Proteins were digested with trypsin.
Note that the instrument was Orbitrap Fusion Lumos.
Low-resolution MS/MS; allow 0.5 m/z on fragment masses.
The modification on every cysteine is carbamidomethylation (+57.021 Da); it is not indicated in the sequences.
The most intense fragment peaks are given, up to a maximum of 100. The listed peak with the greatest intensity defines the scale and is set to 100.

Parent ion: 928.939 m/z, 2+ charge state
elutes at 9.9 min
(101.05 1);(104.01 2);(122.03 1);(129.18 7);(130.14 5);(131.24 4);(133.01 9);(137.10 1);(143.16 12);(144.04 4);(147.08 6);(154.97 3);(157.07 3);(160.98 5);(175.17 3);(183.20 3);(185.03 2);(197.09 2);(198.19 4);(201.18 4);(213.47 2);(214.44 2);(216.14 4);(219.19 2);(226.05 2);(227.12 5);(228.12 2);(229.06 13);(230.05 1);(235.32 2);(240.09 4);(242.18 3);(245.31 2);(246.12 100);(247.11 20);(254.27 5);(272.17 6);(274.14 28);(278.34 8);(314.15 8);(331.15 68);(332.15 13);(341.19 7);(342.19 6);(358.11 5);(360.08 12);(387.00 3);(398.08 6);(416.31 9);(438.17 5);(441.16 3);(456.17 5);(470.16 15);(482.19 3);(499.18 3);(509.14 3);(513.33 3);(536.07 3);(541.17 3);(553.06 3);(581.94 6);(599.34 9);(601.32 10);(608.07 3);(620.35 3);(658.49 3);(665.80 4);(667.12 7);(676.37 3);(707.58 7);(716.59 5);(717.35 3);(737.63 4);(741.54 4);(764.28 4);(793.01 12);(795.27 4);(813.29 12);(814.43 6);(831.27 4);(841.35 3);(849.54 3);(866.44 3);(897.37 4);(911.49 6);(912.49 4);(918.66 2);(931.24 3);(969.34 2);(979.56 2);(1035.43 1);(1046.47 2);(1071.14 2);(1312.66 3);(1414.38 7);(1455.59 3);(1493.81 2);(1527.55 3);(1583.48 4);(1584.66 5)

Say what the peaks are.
[(147.08, "y1"), (438.17, "y3"), (601.32, "y4"), (813.29, "y6"), (1312.66, "y10"), (274.14, "b2"), (331.15, "b3"), (658.49, "b6"), (129.18, "y1-H2O"), (795.27, "y6-H2O"), (133.01, "a1"), (246.12, "a2"), (416.31, "a4"), (104.01, "Imm-M"), (814.43, "y6 13C")]

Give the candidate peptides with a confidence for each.
CIGITIETRPDYCMK
How sure: 99%
Other candidates: -

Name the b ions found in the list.
b2, b3 and b6.

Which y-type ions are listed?
y1, y3, y4, y6 and y10.

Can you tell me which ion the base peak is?
Peak at m/z 246.12, assigned a2: the first 2 residues (CI), charge 1+, minus CO.

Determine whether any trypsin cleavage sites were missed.
Missed sites: 0.